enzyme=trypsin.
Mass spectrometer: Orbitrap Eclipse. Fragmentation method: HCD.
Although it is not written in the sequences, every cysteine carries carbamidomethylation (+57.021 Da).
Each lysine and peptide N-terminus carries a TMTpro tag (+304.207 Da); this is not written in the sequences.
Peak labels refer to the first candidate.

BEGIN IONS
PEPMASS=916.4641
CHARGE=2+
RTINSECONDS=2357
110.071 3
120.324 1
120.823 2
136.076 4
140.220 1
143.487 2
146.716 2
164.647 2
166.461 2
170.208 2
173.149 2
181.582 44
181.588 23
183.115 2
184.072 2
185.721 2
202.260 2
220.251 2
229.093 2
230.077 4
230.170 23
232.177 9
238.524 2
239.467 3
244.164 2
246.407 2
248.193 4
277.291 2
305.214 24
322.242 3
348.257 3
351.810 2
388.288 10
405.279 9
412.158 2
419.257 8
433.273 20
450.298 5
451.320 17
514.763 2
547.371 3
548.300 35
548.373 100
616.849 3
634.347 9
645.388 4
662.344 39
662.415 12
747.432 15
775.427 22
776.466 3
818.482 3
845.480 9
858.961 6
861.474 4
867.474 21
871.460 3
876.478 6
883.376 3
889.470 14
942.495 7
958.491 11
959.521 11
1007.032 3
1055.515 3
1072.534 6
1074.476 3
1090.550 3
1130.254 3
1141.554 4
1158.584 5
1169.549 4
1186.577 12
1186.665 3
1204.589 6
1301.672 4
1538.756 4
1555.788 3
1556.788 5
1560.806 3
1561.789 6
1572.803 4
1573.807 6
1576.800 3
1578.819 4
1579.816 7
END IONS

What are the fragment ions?
* 451.320 = y1 +K
* 548.373 = y2 +P
* 662.415 = y3 +N
* 776.466 = y4 +N
* 433.273 = b1 +Q
* 548.300 = b2 +D
* 662.344 = b3 +N
* 775.427 = b4 +I
* 889.470 = b5 +N
* 645.388 = y3-NH3
* 845.480 = y5-H3PO4
* 959.521 = y6-H3PO4
* 1301.672 = y9-H3PO4
* 871.460 = b5-H2O
* 958.491 = b6-H3PO4
* 1072.534 = b7-H3PO4
* 1186.577 = b8-H3PO4
* 405.279 = a1
* 634.347 = a3
* 747.432 = a4
* 861.474 = a5
* 867.474 = prec-H3PO4(2+)
* 229.093 = internal NN
* 230.077 = internal DN
* 305.214 = tag ion

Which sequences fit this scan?
* QDNINS[Phospho]NNPK | 0.99

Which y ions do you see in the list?
y1, y2, y3 and y4.

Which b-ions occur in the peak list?
b1, b2, b3, b4 and b5.